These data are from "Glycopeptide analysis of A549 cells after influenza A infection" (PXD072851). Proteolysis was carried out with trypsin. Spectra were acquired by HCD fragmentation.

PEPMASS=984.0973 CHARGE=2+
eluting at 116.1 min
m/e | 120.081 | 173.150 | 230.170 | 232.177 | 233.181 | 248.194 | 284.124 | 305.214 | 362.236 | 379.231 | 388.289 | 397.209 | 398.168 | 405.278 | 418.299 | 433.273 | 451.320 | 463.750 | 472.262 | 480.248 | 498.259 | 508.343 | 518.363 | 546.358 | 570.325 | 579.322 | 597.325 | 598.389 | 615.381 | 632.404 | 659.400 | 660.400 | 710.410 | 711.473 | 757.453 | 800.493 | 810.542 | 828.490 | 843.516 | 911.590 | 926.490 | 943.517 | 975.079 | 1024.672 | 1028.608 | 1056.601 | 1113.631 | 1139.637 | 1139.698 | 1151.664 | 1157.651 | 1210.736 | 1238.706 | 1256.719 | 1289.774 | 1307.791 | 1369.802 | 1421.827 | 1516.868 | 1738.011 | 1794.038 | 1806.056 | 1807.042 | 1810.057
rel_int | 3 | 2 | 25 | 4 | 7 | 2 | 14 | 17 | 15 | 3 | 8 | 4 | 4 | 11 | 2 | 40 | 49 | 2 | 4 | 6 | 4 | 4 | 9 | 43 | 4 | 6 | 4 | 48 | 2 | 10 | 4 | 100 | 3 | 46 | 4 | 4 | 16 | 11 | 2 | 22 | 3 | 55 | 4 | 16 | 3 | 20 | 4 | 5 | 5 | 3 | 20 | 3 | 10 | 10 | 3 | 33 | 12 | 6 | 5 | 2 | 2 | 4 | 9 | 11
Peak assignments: 660.400 [b4] | 943.517 [b7] | 451.320 [y1] | 598.389 [y2] | 711.473 [y3] | 546.358 [b3] | 433.273 [b2] | 1307.791 [y9] | 911.590 [y5] | 1056.601 [b8] | 1157.651 [b9] | 305.214 [whole tag] | 1024.672 [y6] | 810.542 [y4] | 362.236 [b1] | 284.124 [internal-PAD] | 1369.802 [b11] | 405.278 [a2] | 828.490 [b6] | 1256.719 [b10] | 632.404 [a4] | 1238.706 [b10-18] | 518.363 [a3] | 1421.827 [y10] | 1139.698 [y7] | 1139.637 [b9-18] | 1516.868 [b12] | 597.325 [internal-PADITV] | 757.453 [b5] | 398.168 [internal-NPAD] | 800.493 [a6] | 498.259 [internal-PADIT] | 397.209 [internal-PADI] | 1210.736 [y8] | 120.081 [Imm-F] | 1028.608 [a8] | 1289.774 [y9-18] | 926.490 [b7-17]
Sequence: [TMTpro]-GALNPADITVLFK[TMTpro]
ID confidence: 0.99
Modified residues: a TMTpro tag on the N-terminus and a TMTpro tag on K13
Theoretical neutral mass: 1966.1748 Da
Error: +2.6 ppm
Bonds covered: 12 of 12
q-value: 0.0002
Neutral mass: 1966.180 Da
Residues whose order the peaks leave open: none